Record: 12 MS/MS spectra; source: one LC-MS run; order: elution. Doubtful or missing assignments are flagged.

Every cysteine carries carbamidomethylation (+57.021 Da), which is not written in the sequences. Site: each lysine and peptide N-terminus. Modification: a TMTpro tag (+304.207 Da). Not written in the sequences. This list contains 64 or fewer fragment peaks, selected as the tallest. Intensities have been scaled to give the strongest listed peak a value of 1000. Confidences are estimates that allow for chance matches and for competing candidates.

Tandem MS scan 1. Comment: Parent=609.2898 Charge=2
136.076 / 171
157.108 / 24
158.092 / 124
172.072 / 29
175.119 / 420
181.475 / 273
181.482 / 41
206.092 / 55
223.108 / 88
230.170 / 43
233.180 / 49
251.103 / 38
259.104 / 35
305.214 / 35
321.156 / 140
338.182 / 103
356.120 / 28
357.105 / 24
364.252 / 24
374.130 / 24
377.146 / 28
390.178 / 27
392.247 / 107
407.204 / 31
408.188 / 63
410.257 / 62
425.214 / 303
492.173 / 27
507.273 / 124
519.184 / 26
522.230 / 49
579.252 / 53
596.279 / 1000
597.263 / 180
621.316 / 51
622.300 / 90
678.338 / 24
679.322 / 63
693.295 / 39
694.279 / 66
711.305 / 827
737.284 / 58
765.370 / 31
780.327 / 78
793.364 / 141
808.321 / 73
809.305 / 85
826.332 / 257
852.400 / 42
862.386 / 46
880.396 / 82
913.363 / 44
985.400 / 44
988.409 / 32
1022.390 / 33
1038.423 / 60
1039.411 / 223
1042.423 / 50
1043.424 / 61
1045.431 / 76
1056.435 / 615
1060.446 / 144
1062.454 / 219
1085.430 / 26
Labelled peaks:
imm. Y 136.076
y1-H2O 157.108
y1-NH3 158.092
int GN 172.072
y1 175.119
int SY-CO 223.108
int SY 251.103
int GNS 259.104
intact tag 305.214
y2-NH3 321.156
y2 338.182
a1 364.252
int DGNS 374.130
b1 392.247
y3-H2O 407.204
y3-NH3 408.188
y3 425.214
b2 507.273
y4-NH3 522.230
y5-NH3 579.252
y5 596.279
b3 622.300
b4 679.322
y6-H2O 693.295
y6-NH3 694.279
y6 711.305
a5 765.370
b5 793.364
y7-H2O 808.321
y7-NH3 809.305
y7 826.332
a6 852.400
b6-H2O 862.386
b6 880.396
Best match: SN(deam)DGNSYR
ID confidence: confident
Modified residues: deamidation on N2 | Cleavages seen: 7 of 7 | Observed mass: 1216.565 Da | Stretches of unproven order: none

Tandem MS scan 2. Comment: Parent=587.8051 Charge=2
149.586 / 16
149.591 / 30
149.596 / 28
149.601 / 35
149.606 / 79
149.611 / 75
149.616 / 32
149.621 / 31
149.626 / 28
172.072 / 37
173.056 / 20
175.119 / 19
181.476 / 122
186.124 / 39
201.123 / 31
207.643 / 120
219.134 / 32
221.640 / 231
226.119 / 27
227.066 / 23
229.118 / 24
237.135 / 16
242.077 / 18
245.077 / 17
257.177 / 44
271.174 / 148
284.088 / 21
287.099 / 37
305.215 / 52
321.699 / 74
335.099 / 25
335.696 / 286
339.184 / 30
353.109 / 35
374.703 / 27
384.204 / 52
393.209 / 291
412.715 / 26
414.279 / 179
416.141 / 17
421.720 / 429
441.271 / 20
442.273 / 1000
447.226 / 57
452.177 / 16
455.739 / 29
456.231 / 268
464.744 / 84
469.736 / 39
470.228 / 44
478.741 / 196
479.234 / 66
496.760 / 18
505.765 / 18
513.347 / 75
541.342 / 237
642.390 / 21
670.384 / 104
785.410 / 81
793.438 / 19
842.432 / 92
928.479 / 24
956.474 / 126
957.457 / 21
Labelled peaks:
int GN 172.072
int DG 173.056
y2-H2O 201.123
y2 219.134
int ED-H2O 227.066
int VE 229.118
int ED 245.077
int DGN 287.099
intact tag 305.215
b4-H2O²⁺ 384.204
b4²⁺ 393.209
b5-H2O²⁺ 412.715
a1 414.279
int EDGN 416.141
b5²⁺ 421.720
b1 442.273
b6-H2O²⁺ 469.736
b6-NH3²⁺ 470.228
b6²⁺ 478.741
a2 513.347
b2 541.342
a3 642.390
b3 670.384
b4 785.410
b5 842.432
a6 928.479
b6 956.474
Best match: HVEDGNVT
ID confidence: fairly confident
Modified residues: only the fixed ones | Cleavages seen: 6 of 7 | Observed mass: 1173.596 Da | Stretches of unproven order: V7-T8

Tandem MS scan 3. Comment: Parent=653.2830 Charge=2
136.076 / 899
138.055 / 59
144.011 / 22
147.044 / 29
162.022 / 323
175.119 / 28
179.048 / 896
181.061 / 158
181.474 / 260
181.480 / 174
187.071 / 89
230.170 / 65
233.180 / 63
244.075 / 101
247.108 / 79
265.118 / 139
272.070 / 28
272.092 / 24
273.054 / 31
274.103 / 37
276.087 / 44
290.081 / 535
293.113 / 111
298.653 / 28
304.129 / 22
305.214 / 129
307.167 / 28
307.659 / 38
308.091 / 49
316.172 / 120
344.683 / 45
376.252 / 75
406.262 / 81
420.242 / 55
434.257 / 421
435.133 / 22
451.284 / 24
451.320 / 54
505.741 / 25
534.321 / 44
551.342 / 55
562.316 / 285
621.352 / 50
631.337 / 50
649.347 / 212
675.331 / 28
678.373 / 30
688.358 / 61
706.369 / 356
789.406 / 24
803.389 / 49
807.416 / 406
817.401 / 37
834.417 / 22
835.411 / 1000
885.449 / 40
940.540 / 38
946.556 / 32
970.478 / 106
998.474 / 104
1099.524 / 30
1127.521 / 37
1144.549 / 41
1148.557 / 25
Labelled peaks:
imm. Y 136.076
y1 179.048
int GE 187.071
int EY-CO 265.118
int SGE 274.103
y2-H2O 290.081
int EY 293.113
intact tag 305.214
y2 308.091
a1 406.262
b1 434.257
a2 534.321
b2 562.316
a3 621.352
b3-H2O 631.337
b3 649.347
a4 678.373
b4-H2O 688.358
b4 706.369
a5 807.416
b5-H2O 817.401
b5 835.411
a6 970.478
b6 998.474
a7 1099.524
b7 1127.521
Best match: EQSGEYEC
ID confidence: confident
Modified residues: only the fixed ones | Cleavages seen: 7 of 7 | Observed mass: 1304.551 Da | Stretches of unproven order: none

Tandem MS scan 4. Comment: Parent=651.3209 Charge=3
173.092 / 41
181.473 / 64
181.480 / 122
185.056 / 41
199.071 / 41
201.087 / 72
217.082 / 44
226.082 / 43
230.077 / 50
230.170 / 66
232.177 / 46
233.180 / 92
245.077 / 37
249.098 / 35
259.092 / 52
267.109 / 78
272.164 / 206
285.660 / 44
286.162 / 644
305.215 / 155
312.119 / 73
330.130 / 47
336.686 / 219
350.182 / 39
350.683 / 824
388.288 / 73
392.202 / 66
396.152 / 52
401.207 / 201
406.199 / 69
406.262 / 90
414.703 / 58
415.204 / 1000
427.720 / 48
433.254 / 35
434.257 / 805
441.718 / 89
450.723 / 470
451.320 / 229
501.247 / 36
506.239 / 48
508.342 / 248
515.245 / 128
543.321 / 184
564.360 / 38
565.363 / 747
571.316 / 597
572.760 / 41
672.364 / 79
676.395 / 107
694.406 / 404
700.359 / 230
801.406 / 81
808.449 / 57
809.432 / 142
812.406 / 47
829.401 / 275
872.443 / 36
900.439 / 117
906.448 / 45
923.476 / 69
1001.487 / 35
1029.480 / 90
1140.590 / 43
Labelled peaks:
int EA-CO 173.092
int EA 201.087
int N(deam)E-CO 217.082
int NN(deam) 230.077
int N(deam)E 245.077
int HE-H2O 249.098
int EE 259.092
int HE 267.109
b2²⁺ 286.162
intact tag 305.215
int EEA-H2O 312.119
int EEA 330.130
b3²⁺ 350.683
int HEE 396.152
b4-H2O²⁺ 406.199
a1 406.262
b4²⁺ 415.204
b1 434.257
b5-H2O²⁺ 441.718
b5²⁺ 450.723
y1 451.320
b6-H2O²⁺ 506.239
y2 508.342
b6²⁺ 515.245
a2 543.321
y3 565.363
b2 571.316
a3 672.364
y4-H2O 676.395
y4 694.406
b3 700.359
a4 801.406
y5 809.432
b4 829.401
a5 872.443
b5 900.439
y6-NH3 906.448
y6 923.476
a6 1001.487
b6 1029.480
Best match: EHEEAENN(deam)EGGK
ID confidence: leaning
Could also be: EHEEAEN(deam)NEGGK, doubtful
Same sequence; the site is what is uncertain.
Observed mass: 1950.941 Da

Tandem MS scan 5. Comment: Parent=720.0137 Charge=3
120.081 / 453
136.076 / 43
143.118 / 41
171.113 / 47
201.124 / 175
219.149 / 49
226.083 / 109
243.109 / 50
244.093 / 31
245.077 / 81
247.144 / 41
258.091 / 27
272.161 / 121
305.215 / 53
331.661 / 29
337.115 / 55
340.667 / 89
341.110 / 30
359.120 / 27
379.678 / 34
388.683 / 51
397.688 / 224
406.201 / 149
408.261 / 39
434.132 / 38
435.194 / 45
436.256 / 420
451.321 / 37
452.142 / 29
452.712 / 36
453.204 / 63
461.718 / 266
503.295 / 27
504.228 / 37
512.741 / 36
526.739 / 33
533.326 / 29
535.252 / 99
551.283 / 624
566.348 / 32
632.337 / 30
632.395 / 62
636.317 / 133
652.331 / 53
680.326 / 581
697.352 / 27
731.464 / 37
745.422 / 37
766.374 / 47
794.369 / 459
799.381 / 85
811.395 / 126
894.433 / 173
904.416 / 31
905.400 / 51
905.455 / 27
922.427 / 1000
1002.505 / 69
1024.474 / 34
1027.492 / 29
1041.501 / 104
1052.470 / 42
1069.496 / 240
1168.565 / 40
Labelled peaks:
imm. Y 136.076
intact tag 305.215
y4 503.295
y5 632.337
b3 636.317
y6 745.422
b4 799.381
y7 905.455
y8 1002.505
b6 1027.492
Best match: TDDYLDQ(deam)PCLETINR
ID confidence: leaning
Observed mass: 2157.019 Da

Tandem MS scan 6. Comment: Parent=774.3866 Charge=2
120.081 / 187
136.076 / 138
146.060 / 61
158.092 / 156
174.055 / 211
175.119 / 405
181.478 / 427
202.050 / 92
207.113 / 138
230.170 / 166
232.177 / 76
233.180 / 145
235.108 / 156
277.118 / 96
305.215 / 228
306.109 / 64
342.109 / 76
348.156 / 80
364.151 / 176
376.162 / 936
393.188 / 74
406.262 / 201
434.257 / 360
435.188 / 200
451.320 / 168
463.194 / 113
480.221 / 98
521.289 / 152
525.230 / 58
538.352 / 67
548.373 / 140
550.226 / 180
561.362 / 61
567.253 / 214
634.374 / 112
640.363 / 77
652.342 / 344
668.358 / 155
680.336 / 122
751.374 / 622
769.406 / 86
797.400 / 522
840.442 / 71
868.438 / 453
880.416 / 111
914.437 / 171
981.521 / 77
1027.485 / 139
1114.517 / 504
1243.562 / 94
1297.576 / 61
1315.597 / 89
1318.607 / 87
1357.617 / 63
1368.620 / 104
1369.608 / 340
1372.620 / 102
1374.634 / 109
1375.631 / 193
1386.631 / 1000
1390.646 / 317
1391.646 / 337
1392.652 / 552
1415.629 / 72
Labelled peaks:
imm. F 120.081
y1-NH3 158.092
y1 175.119
int SF-CO 207.113
int SF 235.108
int FE 277.118
intact tag 305.215
int SW(diox) 306.109
int FEA 348.156
int SFE 364.151
y2-NH3 376.162
y2 393.188
a1 406.262
b1 434.257
int SFEA 435.188
y3-NH3 463.194
y3 480.221
b2 521.289
y4-NH3 550.226
y4 567.253
a3 640.363
b3 668.358
y5 680.336
y6 751.374
a4 769.406
b4 797.400
a5 840.442
b5 868.438
y7 880.416
b6 981.521
y8 1027.485
y9 1114.517
Best match: ESFEAISSW(diox)R
ID confidence: fairly confident
Modified residues: dioxidation on W9 | Cleavages seen: 9 of 9 | Observed mass: 1546.759 Da | Stretches of unproven order: none

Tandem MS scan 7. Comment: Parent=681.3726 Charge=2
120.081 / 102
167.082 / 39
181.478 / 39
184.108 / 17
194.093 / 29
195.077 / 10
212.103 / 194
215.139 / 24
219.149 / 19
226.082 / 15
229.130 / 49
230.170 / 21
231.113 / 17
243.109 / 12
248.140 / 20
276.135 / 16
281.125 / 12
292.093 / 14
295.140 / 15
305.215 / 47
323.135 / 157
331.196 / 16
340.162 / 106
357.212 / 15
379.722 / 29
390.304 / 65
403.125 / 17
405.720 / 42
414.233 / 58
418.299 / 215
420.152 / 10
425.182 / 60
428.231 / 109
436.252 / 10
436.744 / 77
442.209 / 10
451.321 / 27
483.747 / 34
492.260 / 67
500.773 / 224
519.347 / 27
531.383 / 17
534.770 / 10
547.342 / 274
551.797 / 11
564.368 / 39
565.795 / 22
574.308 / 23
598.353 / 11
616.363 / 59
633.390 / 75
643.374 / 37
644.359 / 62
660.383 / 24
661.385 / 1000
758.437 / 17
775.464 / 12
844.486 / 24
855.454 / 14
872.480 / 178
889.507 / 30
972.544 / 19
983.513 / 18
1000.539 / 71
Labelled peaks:
imm. F 120.081
int NP-CO 184.108
int NP 212.103
y2 215.139
int NQ 243.109
int QF-CO 248.140
int QF 276.135
intact tag 305.215
int PNQ 340.162
a1 390.304
b1 418.299
a2 519.347
b2 547.342
a3 633.390
b3-H2O 643.374
b3-NH3 644.359
b3 661.385
b4 758.437
a5 844.486
b5-NH3 855.454
b5 872.480
a6 972.544
b6-NH3 983.513
b6 1000.539
Best match: IENPNQFVP
ID confidence: confident
Modified residues: only the fixed ones | Cleavages seen: 7 of 8 | Observed mass: 1360.731 Da | Stretches of unproven order: V8-P9

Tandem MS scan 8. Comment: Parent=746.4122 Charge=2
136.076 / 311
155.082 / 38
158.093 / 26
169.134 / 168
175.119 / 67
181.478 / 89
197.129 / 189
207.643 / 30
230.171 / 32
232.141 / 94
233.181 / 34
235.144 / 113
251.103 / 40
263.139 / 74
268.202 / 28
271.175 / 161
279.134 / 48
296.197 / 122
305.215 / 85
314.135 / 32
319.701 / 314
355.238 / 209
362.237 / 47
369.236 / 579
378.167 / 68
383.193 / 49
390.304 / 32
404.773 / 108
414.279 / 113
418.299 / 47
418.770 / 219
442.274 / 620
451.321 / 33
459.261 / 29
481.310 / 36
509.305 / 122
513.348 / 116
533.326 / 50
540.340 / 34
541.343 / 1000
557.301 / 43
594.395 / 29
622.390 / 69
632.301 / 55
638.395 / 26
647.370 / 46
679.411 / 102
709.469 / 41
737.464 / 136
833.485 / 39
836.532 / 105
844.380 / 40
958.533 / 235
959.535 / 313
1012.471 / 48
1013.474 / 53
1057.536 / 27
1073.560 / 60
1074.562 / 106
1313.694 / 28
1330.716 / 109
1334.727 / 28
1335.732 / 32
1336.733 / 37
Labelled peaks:
imm. Y 136.076
y2 279.134
int VPV 296.197
intact tag 305.215
int YVD 378.167
a1 414.279
b5²⁺ 418.770
b1 442.274
int PVVY 459.261
a2 513.348
b2 541.343
b3 638.395
a4 709.469
b4 737.464
b5 836.532
Best match: HVPVVYVDYP
ID confidence: confident
Modified residues: only the fixed ones | Cleavages seen: 6 of 9 | Observed mass: 1490.810 Da | Stretches of unproven order: Y6-D8, Y9-P10

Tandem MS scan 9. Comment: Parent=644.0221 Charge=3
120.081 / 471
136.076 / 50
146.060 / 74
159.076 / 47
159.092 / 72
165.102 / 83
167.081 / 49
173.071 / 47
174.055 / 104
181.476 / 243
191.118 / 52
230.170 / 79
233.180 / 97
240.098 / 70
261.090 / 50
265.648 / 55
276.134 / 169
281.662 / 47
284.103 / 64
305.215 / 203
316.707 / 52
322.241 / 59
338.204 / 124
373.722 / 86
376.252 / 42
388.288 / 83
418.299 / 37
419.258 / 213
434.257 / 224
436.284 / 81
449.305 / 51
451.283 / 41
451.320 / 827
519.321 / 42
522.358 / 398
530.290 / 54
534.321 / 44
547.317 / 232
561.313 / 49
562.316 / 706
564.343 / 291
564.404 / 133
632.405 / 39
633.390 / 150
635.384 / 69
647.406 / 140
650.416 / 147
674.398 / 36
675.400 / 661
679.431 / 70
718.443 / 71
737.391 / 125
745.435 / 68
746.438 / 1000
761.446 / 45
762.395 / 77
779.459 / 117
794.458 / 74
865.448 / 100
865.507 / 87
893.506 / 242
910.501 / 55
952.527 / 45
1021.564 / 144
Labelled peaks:
imm. W 159.092
intact tag 305.215
b1 419.258
y1 451.320
a2 519.321
b2-NH3 530.290
b2 547.317
y2 564.404
y3 679.431
b3 737.391
y4 794.458
b4 865.448
y6 952.527
Best match: NQW(kyn)QLSADDLK
ID confidence: fairly confident
Modified residues: oxidation to kynurenine on W3 | Cleavages seen: 9 of 10 | Observed mass: 1929.044 Da | Stretches of unproven order: S6-A7

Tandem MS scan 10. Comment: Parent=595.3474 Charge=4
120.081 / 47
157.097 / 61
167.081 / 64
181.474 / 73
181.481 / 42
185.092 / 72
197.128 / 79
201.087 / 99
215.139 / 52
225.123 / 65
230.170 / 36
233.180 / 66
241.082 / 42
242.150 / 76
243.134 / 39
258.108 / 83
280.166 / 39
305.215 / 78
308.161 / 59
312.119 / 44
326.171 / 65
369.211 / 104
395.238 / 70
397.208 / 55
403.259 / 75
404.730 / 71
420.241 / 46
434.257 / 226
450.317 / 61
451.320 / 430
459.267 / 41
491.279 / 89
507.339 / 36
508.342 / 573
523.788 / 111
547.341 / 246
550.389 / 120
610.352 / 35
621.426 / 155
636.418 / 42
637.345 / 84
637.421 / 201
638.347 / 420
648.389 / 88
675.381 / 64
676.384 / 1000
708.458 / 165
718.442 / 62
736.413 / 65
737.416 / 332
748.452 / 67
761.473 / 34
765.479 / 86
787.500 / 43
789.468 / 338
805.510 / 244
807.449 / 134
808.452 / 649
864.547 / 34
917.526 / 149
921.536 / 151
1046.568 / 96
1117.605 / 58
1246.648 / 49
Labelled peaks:
int PS-CO 157.097
int PS-H2O 167.081
int PS 185.092
int LT-H2O 197.128
int EA 201.087
int LT 215.139
int LE-H2O 225.123
int LQ 242.150
int LE 243.134
int QE 258.108
intact tag 305.215
y5²⁺ 403.259
b1 434.257
y1 451.320
y2 508.342
b2 547.341
y3 621.426
a3 648.389
b3 676.384
y4 708.458
a4 761.473
y5-H2O 787.500
b4 789.468
y5 805.510
b5 917.526
b6 1046.568
b7 1117.605
b8 1246.648
Best match: ELELQEAELTLPSLGK
ID confidence: confident
Modified residues: only the fixed ones | Cleavages seen: 13 of 15 | Observed mass: 2377.360 Da | Stretches of unproven order: L9-L11

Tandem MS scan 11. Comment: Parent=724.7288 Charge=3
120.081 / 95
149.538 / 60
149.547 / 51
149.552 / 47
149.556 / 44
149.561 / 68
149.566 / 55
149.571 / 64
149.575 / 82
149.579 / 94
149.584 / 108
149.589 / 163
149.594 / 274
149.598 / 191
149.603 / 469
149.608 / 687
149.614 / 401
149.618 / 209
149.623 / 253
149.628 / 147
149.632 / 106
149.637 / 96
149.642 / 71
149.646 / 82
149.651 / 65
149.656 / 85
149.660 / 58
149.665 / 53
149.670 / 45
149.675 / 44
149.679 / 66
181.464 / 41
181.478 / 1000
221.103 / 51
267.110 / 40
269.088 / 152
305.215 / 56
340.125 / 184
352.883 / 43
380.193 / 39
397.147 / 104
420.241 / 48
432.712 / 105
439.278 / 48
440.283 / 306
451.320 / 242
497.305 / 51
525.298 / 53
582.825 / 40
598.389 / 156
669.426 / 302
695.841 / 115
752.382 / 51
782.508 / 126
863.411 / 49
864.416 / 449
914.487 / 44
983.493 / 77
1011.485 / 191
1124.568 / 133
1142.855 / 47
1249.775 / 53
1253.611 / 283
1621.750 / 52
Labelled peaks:
imm. F 120.081
intact tag 305.215
int LEH 380.193
y1 451.320
y2 598.389
y3 669.426
b10²⁺ 695.841
b11²⁺ 752.382
y4 782.508
b6 864.416
a7 983.493
b7 1011.485
b8 1124.568
b9 1253.611
Best match: N(-nh3)NGAGYFLEHLAFK
ID confidence: doubtful
Could also be: NN(-nh3)GAGYFLEHLAFK, doubtful
Same sequence; the site is what is uncertain.
Observed mass: 2171.165 Da

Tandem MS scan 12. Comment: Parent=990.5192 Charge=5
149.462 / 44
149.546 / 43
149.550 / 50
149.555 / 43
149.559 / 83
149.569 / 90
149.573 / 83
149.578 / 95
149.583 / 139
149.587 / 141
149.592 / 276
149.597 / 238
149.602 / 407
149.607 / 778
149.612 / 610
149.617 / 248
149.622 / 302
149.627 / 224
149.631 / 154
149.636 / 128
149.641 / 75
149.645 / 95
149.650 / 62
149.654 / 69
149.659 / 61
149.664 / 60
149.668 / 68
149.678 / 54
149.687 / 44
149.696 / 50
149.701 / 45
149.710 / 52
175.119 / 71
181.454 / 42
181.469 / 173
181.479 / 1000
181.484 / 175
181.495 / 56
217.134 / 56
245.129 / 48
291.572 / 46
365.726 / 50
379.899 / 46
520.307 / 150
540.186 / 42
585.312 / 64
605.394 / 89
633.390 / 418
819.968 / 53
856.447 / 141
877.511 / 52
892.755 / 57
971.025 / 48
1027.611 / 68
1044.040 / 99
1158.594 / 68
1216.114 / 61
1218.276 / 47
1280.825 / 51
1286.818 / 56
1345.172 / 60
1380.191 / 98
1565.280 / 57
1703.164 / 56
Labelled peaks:
y1 175.119
b2 520.307
y5 585.312
a3 605.394
b3 633.390
y14²⁺ 856.447
b5 877.511
y17²⁺ 1044.040
y19²⁺ 1158.594
y20²⁺ 1216.114
y24²⁺ 1380.191
Best match: TNIPFLQNVLNNQQFLAGTVDTQFIDENPELFQLRPAQNR as its M+1 isotope
ID confidence: tentative
Could also be: TNIPFLQNVLN(deam)NQQFLAGTVDTQFIDENPELFQLRPAQNR, doubtful; TNIPFLQN(deam)VLNNQQFLAGTVDTQFIDENPELFQLRPAQNR, doubtful; TNIPFLQNVLNN(deam)QQFLAGTVDTQFIDENPELFQLRPAQNR, doubtful
The 1 Da shift has two readings: isotope or deamidation.
Observed mass: 4947.560 Da (M+1 peak)

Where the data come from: Species in the dataset: Homo sapiens and Mus musculus. The study tests whether the enzyme PCMT1 forms the C-terminal cyclic imide degron recognised by cereblon (CRBN), and how PCMT1 and CRBN regulate substrates such as GLUL and PPA1. The deposited runs are high-pH fractions of one TMT-multiplexed proteome of hippocampus from wild-type and Crbn knockout mice, with 4 mice per genotype. Urea lysis, reduction and alkylation, methanol-chloroform precipitation, Lys-C/trypsin digestion, TMTpro 16-plex labelling, high-pH reverse-phase fractionation into 20 pooled fractions, LC-MS/MS on an Orbitrap Eclipse. Recorded for this sample: run type: fraction series; material: hippocampus; tmt channels: wild type and Crbn knockout mice (4 each); fraction: 7. The protease used was trypsin. The instrument was Orbitrap Eclipse, and the fragmentation method was HCD.